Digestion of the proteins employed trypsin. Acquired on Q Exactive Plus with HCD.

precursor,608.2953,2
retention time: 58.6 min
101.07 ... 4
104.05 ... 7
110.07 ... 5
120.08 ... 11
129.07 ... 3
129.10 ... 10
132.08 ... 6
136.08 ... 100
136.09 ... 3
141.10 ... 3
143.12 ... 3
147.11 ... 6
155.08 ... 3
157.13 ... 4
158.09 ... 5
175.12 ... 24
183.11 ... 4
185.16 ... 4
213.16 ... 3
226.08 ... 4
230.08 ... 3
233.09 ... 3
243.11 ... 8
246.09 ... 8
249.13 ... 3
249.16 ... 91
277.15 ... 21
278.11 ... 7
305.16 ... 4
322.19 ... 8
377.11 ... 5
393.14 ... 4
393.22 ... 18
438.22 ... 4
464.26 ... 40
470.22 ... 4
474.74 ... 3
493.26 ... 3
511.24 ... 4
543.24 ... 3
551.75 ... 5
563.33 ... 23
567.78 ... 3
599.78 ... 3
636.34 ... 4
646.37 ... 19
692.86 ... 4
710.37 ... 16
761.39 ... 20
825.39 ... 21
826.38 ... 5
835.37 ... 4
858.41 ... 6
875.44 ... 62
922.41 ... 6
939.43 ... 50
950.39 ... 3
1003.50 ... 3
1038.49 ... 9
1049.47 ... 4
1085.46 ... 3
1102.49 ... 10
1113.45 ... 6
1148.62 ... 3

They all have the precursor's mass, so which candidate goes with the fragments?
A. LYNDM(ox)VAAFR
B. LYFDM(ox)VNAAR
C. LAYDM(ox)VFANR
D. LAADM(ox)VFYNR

A, namely LYNDM(ox)VAAFR.

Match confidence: 99%
Ions assigned: immonium M at 104.05, immonium F at 120.08, immonium Y at 136.08, y1-NH3 at 158.09, y1 at 175.12, int(ND) at 230.08, a2 at 249.16, b2 at 277.15, int(YN) at 278.11, y2-NH3 at 305.16, y2 at 322.19, int(NDM(ox)) at 377.11, int(YND) at 393.14, y3 at 393.22, y8-CH4SO^2 at 438.22, y4 at 464.26, y8^2 at 470.22, y9-NH3^2 at 543.24, y9^2 at 551.75, y5 at 563.33, precursor-NH3^2 at 599.78, y6-CH4SO at 646.37, y6 at 710.37, y7-CH4SO at 761.39, y7 at 825.39, y8-CH4SO at 875.44, y8-NH3 at 922.41, y8 at 939.43, y9-CH4SO at 1038.49, y9-NH3 at 1085.46, y9 at 1102.49